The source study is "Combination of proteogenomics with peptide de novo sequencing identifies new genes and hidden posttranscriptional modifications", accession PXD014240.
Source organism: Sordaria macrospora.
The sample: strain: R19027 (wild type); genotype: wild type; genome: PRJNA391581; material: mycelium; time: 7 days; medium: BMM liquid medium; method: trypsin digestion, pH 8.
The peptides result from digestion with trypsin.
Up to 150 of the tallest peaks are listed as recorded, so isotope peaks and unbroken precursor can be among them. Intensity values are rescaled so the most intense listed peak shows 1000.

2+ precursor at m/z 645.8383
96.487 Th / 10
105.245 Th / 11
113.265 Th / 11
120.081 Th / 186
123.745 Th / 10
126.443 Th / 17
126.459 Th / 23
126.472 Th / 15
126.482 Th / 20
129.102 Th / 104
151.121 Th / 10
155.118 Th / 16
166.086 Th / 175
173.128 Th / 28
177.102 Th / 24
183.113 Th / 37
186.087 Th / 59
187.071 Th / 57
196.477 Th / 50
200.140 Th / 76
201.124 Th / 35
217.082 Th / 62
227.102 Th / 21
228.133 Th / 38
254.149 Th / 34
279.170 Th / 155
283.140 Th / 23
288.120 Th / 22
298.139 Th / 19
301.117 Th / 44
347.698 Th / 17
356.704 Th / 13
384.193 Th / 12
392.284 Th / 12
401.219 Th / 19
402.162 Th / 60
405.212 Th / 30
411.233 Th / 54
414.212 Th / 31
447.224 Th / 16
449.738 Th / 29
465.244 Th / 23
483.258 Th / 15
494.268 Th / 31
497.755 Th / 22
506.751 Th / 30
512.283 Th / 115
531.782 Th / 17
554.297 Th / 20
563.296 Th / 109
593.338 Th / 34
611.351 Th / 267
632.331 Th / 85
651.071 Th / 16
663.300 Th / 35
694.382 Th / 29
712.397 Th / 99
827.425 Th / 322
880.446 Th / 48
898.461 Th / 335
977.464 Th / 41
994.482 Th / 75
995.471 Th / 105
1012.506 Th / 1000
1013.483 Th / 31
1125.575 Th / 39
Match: KGGPATVTDANLF
How sure: 0.99
Calculated mass: 1289.6616 Da; Precursor error: +0.4 ppm; Backbone bonds with an ion: 8 of 12; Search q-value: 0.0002; Protein: 5-oxoprolinase (SMACR_03136, A0A8S8ZXX1); Protein positions: 416-428; Organism: Sordaria macrospora; Precursor neutral mass: 1289.662 Da
Annotation: b11 1012.506, b10 898.461, b9 827.425, b7 611.351, immonium F 120.081, y1 166.086, y2 279.170, b6 512.283, b12^2 563.296, b11-NH3 995.471, b8 712.397, internal NL-CO 200.140, b11-H2O 994.482, internal TD 217.082, internal TDAN 402.162, internal AN 186.087, internal DA 187.071, b5 411.233, y8 880.446, b12 1125.575, internal NL 228.133, internal TV-H2O 183.113, internal TV 201.124, y6-NH3 663.300, b7-H2O 593.338, b6-H2O 494.268, b9^2 414.212, b11^2 506.751, b9-H2O^2 405.212, b8-H2O 694.382, b10^2 449.738, internal TV-CO 173.128, internal GGPA 283.140, internal TDA 288.120, b11-H2O^2 497.755, b12-H2O^2 554.297, b8-H2O^2 347.698, y4-NH3 447.224, b8^2 356.704